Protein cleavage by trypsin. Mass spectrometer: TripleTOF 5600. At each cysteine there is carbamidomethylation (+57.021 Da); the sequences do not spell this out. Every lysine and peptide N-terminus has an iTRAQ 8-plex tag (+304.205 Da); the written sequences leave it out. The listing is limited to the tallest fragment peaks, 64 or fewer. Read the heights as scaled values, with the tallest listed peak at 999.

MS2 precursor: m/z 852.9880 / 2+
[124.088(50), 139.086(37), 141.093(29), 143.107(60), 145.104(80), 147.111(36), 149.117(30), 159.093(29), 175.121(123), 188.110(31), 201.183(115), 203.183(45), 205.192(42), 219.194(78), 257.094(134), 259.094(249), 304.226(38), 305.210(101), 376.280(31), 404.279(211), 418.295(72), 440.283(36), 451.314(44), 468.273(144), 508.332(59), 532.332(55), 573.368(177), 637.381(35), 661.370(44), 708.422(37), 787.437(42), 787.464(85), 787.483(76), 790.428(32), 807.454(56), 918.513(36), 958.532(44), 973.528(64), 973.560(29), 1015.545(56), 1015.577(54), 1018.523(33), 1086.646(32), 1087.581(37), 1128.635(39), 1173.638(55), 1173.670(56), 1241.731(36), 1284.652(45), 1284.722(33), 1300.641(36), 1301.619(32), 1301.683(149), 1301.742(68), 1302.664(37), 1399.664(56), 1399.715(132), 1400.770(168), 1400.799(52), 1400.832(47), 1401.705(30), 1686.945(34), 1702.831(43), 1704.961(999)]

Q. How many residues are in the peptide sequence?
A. Number of residues: 13.

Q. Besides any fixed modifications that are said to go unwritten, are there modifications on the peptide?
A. The answer is no.

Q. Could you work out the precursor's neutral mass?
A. 1703.961 Da. Working: subtract the proton mass 1.00728 from the m/z, then multiply by 2.

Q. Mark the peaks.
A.
175.12: y1
573.37: y5
787.46: y7
973.53: y9
1173.64: y11
1301.68: y12
404.28: b1
532.33: b2
918.51: b6
376.28: a1
1704.96: prec
305.21: cleaved tag

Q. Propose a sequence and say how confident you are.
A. VQSLADVDTILAR
Confidence: 0.99

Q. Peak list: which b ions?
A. b1, b2 and b6.

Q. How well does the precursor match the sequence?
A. The error is -6.5 ppm, given a calculated m/z of 852.9935.

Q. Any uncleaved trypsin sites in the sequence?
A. Missed cleavages: none.

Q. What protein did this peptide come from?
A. Laminin subunit beta 2 (LAMB2, A0ABI8ASV9), residues 1566 to 1578.